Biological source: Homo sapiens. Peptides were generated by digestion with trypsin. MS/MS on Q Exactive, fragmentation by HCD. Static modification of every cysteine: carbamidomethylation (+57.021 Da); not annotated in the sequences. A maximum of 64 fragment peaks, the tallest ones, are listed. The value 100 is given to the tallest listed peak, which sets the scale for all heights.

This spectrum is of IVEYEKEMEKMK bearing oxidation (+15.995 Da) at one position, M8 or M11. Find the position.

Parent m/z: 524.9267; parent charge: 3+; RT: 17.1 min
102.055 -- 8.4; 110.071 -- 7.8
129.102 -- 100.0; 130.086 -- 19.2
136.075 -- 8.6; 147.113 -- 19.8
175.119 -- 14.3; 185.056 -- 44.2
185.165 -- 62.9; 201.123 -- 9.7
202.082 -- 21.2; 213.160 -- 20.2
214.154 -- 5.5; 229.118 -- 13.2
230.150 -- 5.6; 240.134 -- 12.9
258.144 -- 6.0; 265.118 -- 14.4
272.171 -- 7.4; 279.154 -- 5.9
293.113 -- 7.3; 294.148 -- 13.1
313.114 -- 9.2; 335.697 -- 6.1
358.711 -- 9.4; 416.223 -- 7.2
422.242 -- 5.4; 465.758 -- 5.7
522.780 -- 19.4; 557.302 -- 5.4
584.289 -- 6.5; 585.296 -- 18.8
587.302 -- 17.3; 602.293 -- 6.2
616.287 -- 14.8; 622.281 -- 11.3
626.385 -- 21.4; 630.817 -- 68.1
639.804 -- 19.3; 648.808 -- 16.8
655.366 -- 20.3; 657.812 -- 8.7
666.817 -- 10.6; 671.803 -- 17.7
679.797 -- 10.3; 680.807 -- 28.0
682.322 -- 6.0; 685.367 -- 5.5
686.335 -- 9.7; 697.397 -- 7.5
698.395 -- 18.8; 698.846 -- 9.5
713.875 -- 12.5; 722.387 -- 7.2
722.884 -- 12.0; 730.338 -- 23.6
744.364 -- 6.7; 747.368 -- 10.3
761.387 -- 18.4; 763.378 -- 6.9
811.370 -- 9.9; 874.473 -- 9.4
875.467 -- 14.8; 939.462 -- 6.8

Modification site M11, peptide IVEYEKEMEKM[+15.9949]K. y2 at 294.148 and y3 at 422.242 can be explained by M11 but not by M8.

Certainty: 0.99
Assigned peaks: 102.055 -> imm. E, 129.102 -> y1-H2O, 130.086 -> y1-NH3, 136.075 -> imm. Y, 147.113 -> y1, 185.165 -> a2, 213.160 -> b2, 230.150 -> y2-CH4SO, 294.148 -> y2, 422.242 -> y3, 584.289 -> y9-CH4SO(2+), 616.287 -> y9(2+), 648.808 -> y10-CH4SO(2+), 671.803 -> y10-H2O(2+), 680.807 -> y10(2+), 682.322 -> y5, 730.338 -> y11(2+), 747.368 -> y6-CH4SO, 811.370 -> y6, 875.467 -> y7-CH4SO, 939.462 -> y7